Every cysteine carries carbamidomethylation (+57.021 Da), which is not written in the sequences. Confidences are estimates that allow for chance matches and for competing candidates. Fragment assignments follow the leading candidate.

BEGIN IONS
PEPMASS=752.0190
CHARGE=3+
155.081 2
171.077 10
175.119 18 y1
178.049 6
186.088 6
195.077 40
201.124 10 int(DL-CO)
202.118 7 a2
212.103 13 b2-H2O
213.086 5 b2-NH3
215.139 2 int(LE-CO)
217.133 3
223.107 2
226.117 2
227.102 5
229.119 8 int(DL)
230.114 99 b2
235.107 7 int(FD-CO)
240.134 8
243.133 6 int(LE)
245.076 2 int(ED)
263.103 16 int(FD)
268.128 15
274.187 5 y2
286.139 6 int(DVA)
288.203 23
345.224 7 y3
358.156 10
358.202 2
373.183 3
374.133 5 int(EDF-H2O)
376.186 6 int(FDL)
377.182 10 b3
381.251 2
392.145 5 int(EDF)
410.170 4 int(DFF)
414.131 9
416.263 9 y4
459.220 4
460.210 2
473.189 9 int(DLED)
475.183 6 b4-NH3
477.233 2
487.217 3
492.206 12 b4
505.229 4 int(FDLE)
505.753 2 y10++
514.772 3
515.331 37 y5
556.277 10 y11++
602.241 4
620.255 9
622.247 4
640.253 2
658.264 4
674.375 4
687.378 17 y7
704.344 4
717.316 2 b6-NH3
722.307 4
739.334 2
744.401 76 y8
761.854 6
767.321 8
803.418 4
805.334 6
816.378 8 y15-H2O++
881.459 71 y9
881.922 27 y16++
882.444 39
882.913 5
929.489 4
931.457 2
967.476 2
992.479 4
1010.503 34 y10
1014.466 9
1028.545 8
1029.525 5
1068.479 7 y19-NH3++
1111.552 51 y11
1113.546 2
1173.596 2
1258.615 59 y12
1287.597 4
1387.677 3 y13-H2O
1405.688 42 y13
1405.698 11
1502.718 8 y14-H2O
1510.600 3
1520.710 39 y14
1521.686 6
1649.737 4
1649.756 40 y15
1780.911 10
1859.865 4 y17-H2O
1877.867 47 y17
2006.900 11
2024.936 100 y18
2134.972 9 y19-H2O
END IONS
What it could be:
  TQFDLEDFFTEHGGDVAAVR	high
Mods: none; Calculated monoisotopic mass: 2253.0338 Da; Error: +0.6 ppm; Share of listed intensity explained: 73%; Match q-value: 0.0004; Measured neutral mass: 2253.035 Da; Stretches of unproven order: T1-Q2, G14-D15

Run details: The sample was taken from Verticillium dahliae JR2. Experimental condition: strain: JR2; material: mycelium; medium: simulated xylem medium; time: 2 days; extract: GFP pull-down eluate. Proteins were cut into peptides with trypsin. Note that the instrument was Q Exactive HF. Processing: isotope clusters collapsed and converted to charge 1; other peaks left as measured.